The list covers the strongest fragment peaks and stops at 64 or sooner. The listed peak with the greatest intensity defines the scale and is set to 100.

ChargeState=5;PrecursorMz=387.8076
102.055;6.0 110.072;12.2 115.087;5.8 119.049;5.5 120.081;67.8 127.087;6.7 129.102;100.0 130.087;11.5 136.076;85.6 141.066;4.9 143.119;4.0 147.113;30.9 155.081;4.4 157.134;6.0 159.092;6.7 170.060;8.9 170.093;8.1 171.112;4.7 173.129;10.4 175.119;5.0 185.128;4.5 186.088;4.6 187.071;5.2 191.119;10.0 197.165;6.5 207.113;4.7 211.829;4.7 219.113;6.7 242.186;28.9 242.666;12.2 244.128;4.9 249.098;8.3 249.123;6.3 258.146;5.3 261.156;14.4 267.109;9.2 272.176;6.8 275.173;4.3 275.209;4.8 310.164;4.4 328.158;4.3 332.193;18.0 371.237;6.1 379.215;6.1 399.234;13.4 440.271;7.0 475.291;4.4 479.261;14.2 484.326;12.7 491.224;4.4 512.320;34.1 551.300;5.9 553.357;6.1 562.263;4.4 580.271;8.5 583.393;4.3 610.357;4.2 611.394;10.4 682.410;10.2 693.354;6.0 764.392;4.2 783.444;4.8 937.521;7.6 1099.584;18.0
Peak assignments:
y1 147.113
y3 440.271
y4 553.357
y6 783.444
y8 937.521
b2 267.109
b5 580.271
b6 693.354
b7 764.392
y1-H2O 129.102
y1-NH3 130.087
b2-H2O 249.098
b4-H2O 491.224
b5-H2O 562.263
a1 102.055
imm(H) 110.072
imm(Y) 136.076
ID: EHLEALAAYGPTELHRK (high, 99%)
Modified residues: none | Elemental formula: C86H135N25O26 | Calculated mass: 1934.0010 Da | Precursor mass error: +0.3 ppm | Share of listed intensity explained: 41% | Cleavages seen: 9 of 16 | Protein: Ribonuclease HII (rnhB, O31744) | Residues: 230-246 | Protein's organism: Bacillus subtilis | Order not fixed by the main ion series: E1-H2, L3-A5, A8-Y9, G10-P11, T12-E13, H15-R16

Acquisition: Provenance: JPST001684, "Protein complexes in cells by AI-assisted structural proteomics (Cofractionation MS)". Organism(s): Bacillus subtilis subsp. subtilis str. 168. Enzymatic digestion was performed using trypsin. Instrument: Q Exactive.